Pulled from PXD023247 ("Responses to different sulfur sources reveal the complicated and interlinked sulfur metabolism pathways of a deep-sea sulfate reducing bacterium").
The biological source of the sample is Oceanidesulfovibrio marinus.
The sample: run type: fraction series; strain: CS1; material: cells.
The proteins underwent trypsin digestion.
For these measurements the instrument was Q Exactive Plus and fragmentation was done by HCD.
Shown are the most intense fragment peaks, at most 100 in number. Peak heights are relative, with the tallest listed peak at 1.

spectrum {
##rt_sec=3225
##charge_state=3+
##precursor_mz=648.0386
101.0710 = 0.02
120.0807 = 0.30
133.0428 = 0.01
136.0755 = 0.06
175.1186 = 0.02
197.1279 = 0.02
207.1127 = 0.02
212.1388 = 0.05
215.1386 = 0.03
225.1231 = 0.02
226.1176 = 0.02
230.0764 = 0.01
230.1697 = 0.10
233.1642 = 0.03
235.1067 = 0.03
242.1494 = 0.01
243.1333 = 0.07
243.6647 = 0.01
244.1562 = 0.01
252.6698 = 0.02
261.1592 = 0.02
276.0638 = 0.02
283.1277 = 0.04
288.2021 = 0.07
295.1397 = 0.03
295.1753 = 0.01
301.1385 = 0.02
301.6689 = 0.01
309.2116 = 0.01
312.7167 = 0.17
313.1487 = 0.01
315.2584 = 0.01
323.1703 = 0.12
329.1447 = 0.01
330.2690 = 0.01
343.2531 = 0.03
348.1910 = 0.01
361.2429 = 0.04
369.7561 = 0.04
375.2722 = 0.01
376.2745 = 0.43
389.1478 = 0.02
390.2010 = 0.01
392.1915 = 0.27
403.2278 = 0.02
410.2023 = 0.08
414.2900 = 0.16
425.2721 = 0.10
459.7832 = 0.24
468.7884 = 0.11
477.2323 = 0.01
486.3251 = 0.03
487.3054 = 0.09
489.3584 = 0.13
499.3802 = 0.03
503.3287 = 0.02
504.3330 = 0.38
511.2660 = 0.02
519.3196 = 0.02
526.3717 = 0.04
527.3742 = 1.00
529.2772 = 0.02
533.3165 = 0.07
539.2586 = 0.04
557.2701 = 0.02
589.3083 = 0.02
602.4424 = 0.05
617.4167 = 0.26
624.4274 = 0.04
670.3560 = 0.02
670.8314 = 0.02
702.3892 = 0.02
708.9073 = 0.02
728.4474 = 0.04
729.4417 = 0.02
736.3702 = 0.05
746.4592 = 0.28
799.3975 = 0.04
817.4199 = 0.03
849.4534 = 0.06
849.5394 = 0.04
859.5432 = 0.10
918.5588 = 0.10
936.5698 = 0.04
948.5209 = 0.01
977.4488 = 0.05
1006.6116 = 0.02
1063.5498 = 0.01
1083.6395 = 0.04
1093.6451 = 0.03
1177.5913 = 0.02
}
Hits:
- [+229.1629]-FTEEIVDNYILK[+229.1629]	99%
PTMs: a TMT 6/10/11-plex tag on the N-terminus and a TMT 6/10/11-plex tag on K12 | Monoisotopic mass: 1941.0865 Da | Precursor error: +3.9 ppm | Bonds covered: 8 of 11 | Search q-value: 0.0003
What each peak is:
120.0807,Imm-F
136.0755,Imm-Y
230.1697,cleaved tag
376.2745,y1
489.3584,y2
602.4424,y3
736.3702,b4
849.4534,b5
948.5209,b6
1063.5498,b7
1093.6451,y7
1177.5913,b8